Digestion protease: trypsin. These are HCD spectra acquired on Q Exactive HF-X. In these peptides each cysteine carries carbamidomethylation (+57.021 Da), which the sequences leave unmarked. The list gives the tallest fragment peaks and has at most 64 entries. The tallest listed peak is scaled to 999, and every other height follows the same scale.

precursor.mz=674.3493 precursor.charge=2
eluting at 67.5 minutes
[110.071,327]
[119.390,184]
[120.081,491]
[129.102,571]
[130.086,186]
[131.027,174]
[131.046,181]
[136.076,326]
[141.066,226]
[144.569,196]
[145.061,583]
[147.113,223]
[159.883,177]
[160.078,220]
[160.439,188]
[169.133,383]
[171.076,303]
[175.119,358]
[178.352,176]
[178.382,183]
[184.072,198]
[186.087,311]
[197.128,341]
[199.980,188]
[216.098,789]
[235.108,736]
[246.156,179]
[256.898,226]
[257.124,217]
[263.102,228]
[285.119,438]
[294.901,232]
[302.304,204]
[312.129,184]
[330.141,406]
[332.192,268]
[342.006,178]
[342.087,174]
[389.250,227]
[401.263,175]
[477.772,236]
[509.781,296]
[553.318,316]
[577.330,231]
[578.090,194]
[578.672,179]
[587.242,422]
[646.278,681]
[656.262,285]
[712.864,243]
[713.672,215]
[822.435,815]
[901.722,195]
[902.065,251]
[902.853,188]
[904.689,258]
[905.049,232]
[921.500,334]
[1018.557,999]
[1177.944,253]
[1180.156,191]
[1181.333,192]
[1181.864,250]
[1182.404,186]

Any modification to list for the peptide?
None to report.

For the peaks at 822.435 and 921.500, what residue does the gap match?
It works out to 99.065, which fits valine (V) (residue mass 99.068).

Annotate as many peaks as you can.
y1 (147.11), y3 (332.19), y7 (822.44), y8 (921.50), y9 (1018.56), y9++ (509.78), b2 (145.06), b3 (216.10), b4 (330.14), y1-H2O (129.10), y1-NH3 (130.09), b4-H2O (312.13), Imm-F (120.08)

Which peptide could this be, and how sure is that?
SGANPVFTLENAK (99%)

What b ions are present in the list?
b2, b3 and b4.

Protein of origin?
DNA polymerase alpha subunit B (A0A0F7SKZ1), residues 39 to 51.

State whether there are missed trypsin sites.
There are none.

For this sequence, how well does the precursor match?
m/z calculated: 674.3488. Resulting error: +0.8 ppm.